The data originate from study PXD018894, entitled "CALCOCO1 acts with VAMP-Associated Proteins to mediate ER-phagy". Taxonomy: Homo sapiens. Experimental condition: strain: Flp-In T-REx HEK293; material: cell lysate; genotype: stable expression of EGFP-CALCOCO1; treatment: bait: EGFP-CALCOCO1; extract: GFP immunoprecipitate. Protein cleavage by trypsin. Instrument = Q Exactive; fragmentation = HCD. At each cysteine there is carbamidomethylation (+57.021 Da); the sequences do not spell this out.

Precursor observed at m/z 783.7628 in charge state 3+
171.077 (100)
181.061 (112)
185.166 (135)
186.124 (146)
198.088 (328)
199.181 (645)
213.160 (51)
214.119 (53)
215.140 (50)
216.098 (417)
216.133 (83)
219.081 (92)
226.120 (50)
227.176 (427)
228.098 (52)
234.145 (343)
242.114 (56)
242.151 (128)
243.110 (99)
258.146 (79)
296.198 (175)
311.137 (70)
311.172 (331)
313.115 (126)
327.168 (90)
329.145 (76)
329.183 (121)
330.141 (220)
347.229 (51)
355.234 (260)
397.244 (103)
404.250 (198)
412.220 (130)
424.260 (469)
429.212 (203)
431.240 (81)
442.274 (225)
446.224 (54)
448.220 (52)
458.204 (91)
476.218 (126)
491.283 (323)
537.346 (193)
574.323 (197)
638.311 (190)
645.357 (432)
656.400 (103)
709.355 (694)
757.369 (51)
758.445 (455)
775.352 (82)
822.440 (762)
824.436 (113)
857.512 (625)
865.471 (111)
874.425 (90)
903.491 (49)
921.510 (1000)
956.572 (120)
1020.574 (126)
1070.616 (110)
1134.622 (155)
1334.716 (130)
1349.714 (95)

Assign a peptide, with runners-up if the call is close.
{"LIQSITGTSVSQNVVIAM[+15.9949]SGISK": "very high"}

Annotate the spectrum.
185.17  int VI-CO
186.12  int NV-CO
198.09  int QS-H2O
199.18  a2
213.16  int VI
214.12  int NV
215.14  int IT
216.10  int QS
216.13  y2-H2O
219.08  int AM[+15.9949]
227.18  b2
234.15  y2
242.15  int IQ
243.11  int QN
258.15  int SGI
311.17  int IQS-H2O
329.18  int IQS
330.14  int SQN
347.23  y3
355.23  b3
404.25  y4
424.26  b4-H2O
429.21  int VSQN
491.28  y5
574.32  y6-CH4SO
645.36  y7-CH4SO
656.40  b6
709.36  y7
758.45  y8-CH4SO
822.44  y8
857.51  y9-CH4SO
903.49  y9-H2O
921.51  y9
1020.57  y10
1070.62  y11-CH4SO
1134.62  y11
1349.71  y13

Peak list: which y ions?
y2, y3, y4, y5, y7, y8, y9, y10, y11 and y13.

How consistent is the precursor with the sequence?
The theoretical m/z is 783.7613, which gives an error of +1.9 ppm.

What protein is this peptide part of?
Transcription initiation factor TFIID subunit 11 (TAF11, Q15544), residues 137 to 159.

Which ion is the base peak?
m/z 921.510 = y9; the last 9 residues (VIAMSGISK), charge 1+.